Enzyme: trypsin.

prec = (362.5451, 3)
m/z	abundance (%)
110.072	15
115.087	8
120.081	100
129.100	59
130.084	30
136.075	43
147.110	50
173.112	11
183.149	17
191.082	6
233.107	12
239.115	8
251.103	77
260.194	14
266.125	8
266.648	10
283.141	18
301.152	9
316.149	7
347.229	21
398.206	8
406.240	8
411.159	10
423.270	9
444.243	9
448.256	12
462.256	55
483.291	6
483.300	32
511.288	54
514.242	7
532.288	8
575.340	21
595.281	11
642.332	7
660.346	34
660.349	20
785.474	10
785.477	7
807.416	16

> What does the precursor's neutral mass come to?
First m/z − 1.00728, then × 3: 1084.613 Da.

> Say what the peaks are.
260.19 y2, 283.14 b3-H2O, 301.15 b3, 316.15 int. LDS, 347.23 y3, 398.21 b4, 444.24 y4-H2O, 462.26 y4, 483.29 a5, 511.29 b5, 575.34 y5, 785.48 y7

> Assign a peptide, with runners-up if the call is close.
N(+0.98)GKPILDSIK, confident

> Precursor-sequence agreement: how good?
Compared with the calculated m/z (362.5449), the error amounts to +0.6 ppm.

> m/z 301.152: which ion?
At m/z 301.152: b3, corresponding to the first 3 residues (NGK), charge 1+.